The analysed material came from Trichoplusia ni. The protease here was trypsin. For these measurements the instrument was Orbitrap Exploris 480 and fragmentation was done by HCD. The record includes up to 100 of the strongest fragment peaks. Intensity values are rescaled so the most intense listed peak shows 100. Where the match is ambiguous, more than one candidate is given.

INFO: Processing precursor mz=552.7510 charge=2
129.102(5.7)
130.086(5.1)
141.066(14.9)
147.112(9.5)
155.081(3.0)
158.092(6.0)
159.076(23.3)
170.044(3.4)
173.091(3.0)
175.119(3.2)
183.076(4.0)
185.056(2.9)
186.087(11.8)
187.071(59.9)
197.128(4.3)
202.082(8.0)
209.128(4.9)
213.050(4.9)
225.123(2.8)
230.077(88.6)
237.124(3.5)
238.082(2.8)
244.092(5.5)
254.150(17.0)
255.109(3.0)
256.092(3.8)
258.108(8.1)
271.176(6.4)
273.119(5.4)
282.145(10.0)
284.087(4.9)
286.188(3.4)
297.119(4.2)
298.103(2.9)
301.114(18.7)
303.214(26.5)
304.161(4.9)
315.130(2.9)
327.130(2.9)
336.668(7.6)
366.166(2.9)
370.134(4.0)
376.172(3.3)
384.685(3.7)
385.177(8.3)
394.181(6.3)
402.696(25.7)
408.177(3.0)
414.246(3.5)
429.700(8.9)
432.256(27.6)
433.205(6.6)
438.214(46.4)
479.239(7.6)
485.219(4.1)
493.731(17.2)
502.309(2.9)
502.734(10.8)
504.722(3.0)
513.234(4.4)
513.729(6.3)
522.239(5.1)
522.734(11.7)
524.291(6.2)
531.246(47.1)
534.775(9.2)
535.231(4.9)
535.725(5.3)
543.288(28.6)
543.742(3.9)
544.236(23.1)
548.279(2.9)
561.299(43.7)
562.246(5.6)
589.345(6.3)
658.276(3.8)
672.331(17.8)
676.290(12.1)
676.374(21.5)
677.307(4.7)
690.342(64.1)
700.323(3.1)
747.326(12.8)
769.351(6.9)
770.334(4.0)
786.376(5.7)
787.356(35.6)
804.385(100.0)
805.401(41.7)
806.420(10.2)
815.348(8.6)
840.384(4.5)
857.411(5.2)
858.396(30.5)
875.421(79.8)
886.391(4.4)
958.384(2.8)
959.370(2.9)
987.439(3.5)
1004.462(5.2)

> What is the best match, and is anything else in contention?
1. (+43.01)-GEANEEERK: 85%
2. anything else: 15%

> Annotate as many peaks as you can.
129.102 y1-H2O, 130.086 y1-NH3, 147.112 y1, 158.092 int. AN-CO, 186.087 int. AN, 202.082 a2, 230.077 b2, 244.092 int. NE, 273.119 a3, 286.188 y2-NH3, 297.119 int. EAN-H2O, 301.114 b3, 303.214 y2, 315.130 int. EAN, 336.668 y5-H2O^2, 394.181 y6-NH3^2, 402.696 y6^2, 414.246 y3-H2O, 429.700 y7-NH3^2, 432.256 y3, 438.214 y7^2, 493.731 y8-H2O^2, 502.734 y8^2, 543.288 y4-H2O, 543.742 precursor-H2O^2, 544.236 precursor-NH3^2, 561.299 y4, 672.331 y5-H2O, 690.342 y5, 786.376 y6-H2O, 787.356 y6-NH3, 804.385 y6, 857.411 y7-H2O, 858.396 y7-NH3, 875.421 y7, 958.384 b8, 987.439 y8-NH3, 1004.462 y8

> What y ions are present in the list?
y1, y2, y3, y4, y5, y6, y7 and y8.

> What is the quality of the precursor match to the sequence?
m/z (calc) = 552.7494; error = +2.8 ppm.

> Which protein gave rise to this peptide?
60S ribosomal protein L13 (LOC113497028, A0A7E5VV98), residues 135 to 143.

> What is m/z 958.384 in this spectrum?
What appears at m/z 958.384 is b8, namely the first 8 residues (GEANEEER), charge 1+.